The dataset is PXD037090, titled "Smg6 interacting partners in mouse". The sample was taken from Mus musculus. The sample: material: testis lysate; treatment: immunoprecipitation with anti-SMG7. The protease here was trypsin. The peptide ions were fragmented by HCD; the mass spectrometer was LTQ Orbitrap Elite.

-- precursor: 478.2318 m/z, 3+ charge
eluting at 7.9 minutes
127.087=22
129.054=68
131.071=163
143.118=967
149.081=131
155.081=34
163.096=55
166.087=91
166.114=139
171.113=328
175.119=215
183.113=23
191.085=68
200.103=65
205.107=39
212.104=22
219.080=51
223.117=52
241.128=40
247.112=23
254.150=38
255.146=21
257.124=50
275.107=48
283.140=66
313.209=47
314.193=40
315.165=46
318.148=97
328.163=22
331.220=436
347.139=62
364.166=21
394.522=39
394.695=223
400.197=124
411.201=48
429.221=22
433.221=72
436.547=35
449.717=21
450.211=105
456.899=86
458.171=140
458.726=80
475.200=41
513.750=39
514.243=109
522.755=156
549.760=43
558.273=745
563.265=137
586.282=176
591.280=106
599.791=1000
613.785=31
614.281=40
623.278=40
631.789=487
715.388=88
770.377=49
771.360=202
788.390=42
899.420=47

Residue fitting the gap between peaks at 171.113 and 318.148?
Peak-to-peak difference 147.035; matches methionine (M) with oxidation, residue mass 147.035.

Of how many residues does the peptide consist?
12 residues long.

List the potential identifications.
  AVM[Oxidation]AQQPNMDRR (prob. 99%)

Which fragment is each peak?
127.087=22 ?
129.054=68 ?
131.071=163 ?
143.118=967 a2
149.081=131 ?
155.081=34 ?
163.096=55 ?
166.087=91 ?
166.114=139 y2²⁺
171.113=328 b2
175.119=215 y1
183.113=23 ?
191.085=68 M[Oxidation]A-CO internal
200.103=65 AQ internal
205.107=39 ?
212.104=22 PN internal
219.080=51 M[Oxidation]A internal
223.117=52 ?
241.128=40 ?
247.112=23 VM[Oxidation] internal
254.150=38 b3-CH4SO
255.146=21 ?
257.124=50 QQ internal
275.107=48 ?
283.140=66 ?
313.209=47 y2-H2O
314.193=40 y2-NH3
315.165=46 ?
318.148=97 b3
328.163=22 AQQ internal
331.220=436 y2
347.139=62 M[Oxidation]AQ internal
364.166=21 ?
394.522=39 ?
394.695=223 y6²⁺
400.197=124 ?
411.201=48 ?
429.221=22 y3-NH3
433.221=72 ?
436.547=35 ?
449.717=21 y7-H2O²⁺
450.211=105 y7-NH3²⁺
456.899=86 parent-CH4SO³⁺
458.171=140 PNMD internal
458.726=80 y7²⁺
475.200=41 M[Oxidation]AQQ internal
513.750=39 y8-H2O²⁺
514.243=109 y8-NH3²⁺
522.755=156 y8²⁺
549.760=43 y9-NH3²⁺
558.273=745 y9²⁺
563.265=137 ?
586.282=176 ?
591.280=106 ?
599.791=1000 y10-CH4SO²⁺
613.785=31 ?
614.281=40 ?
623.278=40 y10-NH3²⁺
631.789=487 y10²⁺
715.388=88 ?
770.377=49 y6-H2O
771.360=202 y6-NH3
788.390=42 y6
899.420=47 y7-NH3

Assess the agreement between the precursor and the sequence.
Since the calculated m/z is 478.2310, the error works out to +1.7 ppm.

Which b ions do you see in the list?
b2 and b3.

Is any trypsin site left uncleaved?
The peptide has 1, after R11.

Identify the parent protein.
Nonsense-mediated mRNA decay factor SMG7 (Smg7, Q5RJH6), residues 833 to 844.